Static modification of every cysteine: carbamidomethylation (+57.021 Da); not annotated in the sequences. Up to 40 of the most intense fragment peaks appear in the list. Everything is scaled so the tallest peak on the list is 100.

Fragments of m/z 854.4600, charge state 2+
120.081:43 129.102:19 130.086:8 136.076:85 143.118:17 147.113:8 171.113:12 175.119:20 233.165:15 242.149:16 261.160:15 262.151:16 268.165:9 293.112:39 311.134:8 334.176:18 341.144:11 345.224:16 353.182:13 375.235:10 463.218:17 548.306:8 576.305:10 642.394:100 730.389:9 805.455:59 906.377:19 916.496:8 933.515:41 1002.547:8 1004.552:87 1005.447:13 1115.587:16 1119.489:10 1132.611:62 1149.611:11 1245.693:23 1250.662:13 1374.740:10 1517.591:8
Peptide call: GLYELQAQYPGILSR (confident, 99%)
Mods: none | Theoretical neutral mass: 1706.8992 Da | Matched intensity: 73% | Bond coverage: 11 of 14 | Source protein: 4-aminobutyrate aminotransferase, mitochondrial (abat, A0A8C4DWV3) | Protein positions: 425-439 | Precursor neutral mass: 1706.905 Da
Annotation: 175.12 is y1 | 262.15 is y2 | 375.24 is y3 | 642.39 is y6 | 805.46 is y7 | 933.52 is y8 | 1004.55 is y9 | 1132.61 is y10 | 1245.69 is y11 | 1374.74 is y12 | 171.11 is b2 | 334.18 is b3 | 463.22 is b4 | 576.31 is b5 | 916.50 is y8-NH3 | 1115.59 is y10-NH3 | 143.12 is a2 | 548.31 is a5 | 242.15 is int(LQ) | 268.17 is int(PGI) | 293.11 is int(YE) | 136.08 is immonium Y

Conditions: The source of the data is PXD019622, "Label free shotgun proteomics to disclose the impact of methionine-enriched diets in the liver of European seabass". This sample is of Dicentrarchus labrax origin. Experimental condition: material: liver; time: 85 days of feeding. Cleavage enzyme: trypsin. Source instrument: Q Exactive.